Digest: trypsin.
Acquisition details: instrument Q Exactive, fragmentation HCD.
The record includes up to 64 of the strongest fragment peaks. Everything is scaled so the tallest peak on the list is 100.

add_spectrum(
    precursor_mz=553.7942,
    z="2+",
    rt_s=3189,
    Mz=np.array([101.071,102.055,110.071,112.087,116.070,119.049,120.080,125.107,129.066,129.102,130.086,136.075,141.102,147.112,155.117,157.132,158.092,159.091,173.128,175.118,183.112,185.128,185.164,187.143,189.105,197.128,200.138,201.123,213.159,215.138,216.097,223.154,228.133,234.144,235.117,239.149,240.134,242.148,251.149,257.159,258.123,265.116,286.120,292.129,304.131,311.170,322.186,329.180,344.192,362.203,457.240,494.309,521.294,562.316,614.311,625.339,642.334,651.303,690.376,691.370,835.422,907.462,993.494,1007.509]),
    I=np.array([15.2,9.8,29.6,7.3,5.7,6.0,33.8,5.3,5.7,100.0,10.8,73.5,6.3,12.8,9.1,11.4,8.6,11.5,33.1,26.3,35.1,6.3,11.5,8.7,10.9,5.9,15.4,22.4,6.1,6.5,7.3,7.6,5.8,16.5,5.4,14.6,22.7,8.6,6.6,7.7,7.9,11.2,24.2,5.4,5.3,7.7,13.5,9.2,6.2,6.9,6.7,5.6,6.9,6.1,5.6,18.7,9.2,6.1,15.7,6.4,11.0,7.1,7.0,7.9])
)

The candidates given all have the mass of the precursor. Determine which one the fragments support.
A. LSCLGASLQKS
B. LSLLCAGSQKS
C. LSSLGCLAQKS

Choice A (LSCLGASLQKS).

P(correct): 0.99
Matched peaks:
234.144	y2
362.203	y3
562.316	y5
690.376	y7
993.494	y10
201.123	b2
304.131	b3
344.192	y3-18
183.112	b2-18
286.120	b3-18
173.128	a2
216.097	int. GAS
242.148	int. LGA
311.170	int. SLQ-18
329.180	int. SLQ
101.071	immonium Q